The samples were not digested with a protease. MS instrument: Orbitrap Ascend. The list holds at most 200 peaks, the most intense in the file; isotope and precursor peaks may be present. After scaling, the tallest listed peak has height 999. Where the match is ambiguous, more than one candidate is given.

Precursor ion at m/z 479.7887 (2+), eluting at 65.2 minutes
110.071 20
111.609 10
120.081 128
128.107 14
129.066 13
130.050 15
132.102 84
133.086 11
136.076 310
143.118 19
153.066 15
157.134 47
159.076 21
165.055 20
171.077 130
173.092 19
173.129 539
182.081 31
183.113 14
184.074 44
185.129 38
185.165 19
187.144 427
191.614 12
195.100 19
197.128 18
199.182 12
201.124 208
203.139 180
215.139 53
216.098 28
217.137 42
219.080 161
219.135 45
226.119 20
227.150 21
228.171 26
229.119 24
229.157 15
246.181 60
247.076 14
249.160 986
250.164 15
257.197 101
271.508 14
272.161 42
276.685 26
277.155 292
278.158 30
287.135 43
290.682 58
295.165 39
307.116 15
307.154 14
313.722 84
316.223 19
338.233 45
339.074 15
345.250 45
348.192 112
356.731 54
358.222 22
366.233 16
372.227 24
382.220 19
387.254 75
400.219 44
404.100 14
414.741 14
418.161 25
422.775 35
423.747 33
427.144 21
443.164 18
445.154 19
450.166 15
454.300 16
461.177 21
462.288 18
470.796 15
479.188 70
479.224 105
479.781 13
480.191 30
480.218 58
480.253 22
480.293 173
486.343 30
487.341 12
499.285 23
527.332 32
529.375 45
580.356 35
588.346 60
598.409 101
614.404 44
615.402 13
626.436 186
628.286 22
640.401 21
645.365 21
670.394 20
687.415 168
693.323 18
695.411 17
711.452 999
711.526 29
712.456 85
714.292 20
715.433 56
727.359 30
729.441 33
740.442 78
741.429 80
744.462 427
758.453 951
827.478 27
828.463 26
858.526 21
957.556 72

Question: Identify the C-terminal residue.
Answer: L/I, leucine or isoleucine.

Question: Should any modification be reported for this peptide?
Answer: None to report.

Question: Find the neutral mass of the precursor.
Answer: From (m/z − 1.00728) × 2 we get 957.563 Da.

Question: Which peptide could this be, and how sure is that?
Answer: SLAVRVNSL
Match confidence: high, 99%

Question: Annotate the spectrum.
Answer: 132.102 [y1+ +L]; 219.135 [y2+ +S]; 588.346 [y5+ +RVN]; 687.415 [y6+ +V]; 758.453 [y7+ +A]; 201.124 [b2+ +SL]; 272.161 [b3+ +A]; 527.332 [b5+ +VR]; 740.442 [b7+ +VN]; 827.478 [b8+ +S]; 670.394 [y6-NH3+]; 741.429 [y7-NH3+]; 183.113 [b2-H2O+]; 173.129 [a2+]